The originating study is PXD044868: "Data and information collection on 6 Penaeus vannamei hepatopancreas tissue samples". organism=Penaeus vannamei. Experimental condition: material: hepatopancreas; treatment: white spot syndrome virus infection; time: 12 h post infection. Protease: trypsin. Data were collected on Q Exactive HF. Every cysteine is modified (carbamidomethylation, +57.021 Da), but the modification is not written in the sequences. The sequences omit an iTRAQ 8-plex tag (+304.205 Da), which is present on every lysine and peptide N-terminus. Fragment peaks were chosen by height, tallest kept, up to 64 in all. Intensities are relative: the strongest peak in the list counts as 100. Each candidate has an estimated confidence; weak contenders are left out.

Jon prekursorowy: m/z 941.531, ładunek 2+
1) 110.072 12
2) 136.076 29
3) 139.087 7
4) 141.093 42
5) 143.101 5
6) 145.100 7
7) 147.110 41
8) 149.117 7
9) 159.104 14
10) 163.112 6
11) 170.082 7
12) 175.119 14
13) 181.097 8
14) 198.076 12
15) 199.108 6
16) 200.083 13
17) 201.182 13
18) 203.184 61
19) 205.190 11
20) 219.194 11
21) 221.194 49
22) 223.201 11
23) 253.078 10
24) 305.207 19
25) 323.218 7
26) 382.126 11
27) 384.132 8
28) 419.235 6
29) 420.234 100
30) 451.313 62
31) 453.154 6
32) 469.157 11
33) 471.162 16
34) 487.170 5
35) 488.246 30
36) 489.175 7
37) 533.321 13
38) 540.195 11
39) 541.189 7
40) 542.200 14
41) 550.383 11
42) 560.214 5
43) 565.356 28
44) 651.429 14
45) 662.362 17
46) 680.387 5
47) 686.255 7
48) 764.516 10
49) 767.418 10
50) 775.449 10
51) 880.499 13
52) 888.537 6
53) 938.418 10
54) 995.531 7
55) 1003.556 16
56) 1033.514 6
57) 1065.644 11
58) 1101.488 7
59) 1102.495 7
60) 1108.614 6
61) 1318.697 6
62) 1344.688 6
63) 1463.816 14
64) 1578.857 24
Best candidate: NLEILDLSDNK (probable)
Modifications: only the fixed ones
Calculated mass: 1881.0669 Da
Cleavages seen: 8 of 10
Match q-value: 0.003
Neutral mass: 1881.047 Da
Order not fixed by the main ion series: L2-I4
Fragment matches: 451.313: y1; 565.356: y2; 680.387: y3; 767.418: y4; 880.499: y5; 995.531: y6; 1108.614: y7; 1463.816: y10